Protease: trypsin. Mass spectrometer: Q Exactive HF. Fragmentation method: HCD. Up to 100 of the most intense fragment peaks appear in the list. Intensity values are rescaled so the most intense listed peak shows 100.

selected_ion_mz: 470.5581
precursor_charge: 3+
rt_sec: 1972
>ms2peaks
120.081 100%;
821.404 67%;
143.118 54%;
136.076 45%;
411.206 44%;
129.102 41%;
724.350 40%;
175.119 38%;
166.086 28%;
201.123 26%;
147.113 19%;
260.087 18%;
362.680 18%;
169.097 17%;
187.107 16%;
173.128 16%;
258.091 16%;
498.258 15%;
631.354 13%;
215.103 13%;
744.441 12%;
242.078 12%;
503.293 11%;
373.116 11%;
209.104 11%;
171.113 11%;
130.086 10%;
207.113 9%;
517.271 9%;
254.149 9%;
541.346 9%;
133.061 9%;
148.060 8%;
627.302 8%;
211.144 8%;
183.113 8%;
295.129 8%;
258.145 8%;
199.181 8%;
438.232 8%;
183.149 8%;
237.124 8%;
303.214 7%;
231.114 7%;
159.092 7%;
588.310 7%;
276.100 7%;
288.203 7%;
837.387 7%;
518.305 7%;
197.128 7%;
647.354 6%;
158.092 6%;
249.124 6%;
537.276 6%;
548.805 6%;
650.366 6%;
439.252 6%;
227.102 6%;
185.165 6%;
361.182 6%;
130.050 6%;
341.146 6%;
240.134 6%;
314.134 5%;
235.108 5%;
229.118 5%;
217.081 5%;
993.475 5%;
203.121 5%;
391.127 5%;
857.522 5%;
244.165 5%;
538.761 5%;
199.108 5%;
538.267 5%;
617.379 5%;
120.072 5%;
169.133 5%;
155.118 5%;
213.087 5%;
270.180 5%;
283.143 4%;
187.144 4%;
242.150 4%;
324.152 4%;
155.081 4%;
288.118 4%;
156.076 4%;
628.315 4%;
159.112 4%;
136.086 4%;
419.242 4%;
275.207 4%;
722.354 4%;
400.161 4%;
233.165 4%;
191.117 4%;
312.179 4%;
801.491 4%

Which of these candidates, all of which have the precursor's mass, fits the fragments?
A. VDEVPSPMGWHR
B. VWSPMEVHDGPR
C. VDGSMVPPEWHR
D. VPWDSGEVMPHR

Pick C, VDGSMVPPEWHR. Ion types: b and y; matched: 6 for A, 1 for B, 9 for C and 3 for D.

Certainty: confident, 99%
Ions assigned: y1-NH3 = 158.092, imm(W) = 159.092, y1 = 175.119, a2 = 187.107, b2 = 215.103, internal DGS-H2O = 242.078, internal GSM-H2O = 258.091, internal DGS = 260.087, internal GSM = 276.100, y2 = 312.179, b4-H2O = 341.146, y5 2+ = 362.680, internal DGSM = 391.127, y6 2+ = 411.206, y3 = 498.258, y4 = 627.302, y5 = 724.350, y6 = 821.404